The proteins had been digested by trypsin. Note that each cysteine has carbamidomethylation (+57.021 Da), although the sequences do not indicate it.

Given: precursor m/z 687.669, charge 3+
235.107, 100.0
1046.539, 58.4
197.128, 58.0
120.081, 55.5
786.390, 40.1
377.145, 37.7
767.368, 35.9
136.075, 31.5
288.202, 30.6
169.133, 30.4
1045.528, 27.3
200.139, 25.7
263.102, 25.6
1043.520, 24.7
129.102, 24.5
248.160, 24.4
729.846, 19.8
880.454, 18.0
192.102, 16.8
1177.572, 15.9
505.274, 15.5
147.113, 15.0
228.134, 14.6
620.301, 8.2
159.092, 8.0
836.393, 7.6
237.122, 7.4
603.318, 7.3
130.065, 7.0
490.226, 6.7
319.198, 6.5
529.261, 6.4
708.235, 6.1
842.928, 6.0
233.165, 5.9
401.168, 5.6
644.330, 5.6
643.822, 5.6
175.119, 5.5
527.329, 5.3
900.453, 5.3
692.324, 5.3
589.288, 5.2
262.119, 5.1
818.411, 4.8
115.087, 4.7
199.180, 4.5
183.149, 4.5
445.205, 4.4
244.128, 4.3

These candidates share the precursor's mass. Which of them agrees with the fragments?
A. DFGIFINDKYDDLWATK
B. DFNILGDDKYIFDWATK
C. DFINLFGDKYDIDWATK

Candidate B.

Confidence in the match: 99%
Fragment annotation:
* 120.08 = imm. F
* 129.10 = y1-H2O
* 136.08 = imm. Y
* 147.11 = y1
* 159.09 = imm. W
* 200.14 = int. NI-CO
* 228.13 = int. NI
* 235.11 = a2
* 244.13 = int. DK
* 248.16 = y2
* 262.12 = int. FN
* 263.10 = b2
* 319.20 = y3
* 377.15 = b3
* 401.17 = int. LGDD
* 490.23 = b4
* 505.27 = y4
* 603.32 = b5
* 620.30 = y5
* 643.82 = y10++
* 692.32 = y11-H2O++
* 729.85 = y12++
* 767.37 = y6
* 786.39 = y13++
* 842.93 = y14++
* 880.45 = y7
* 1043.52 = y8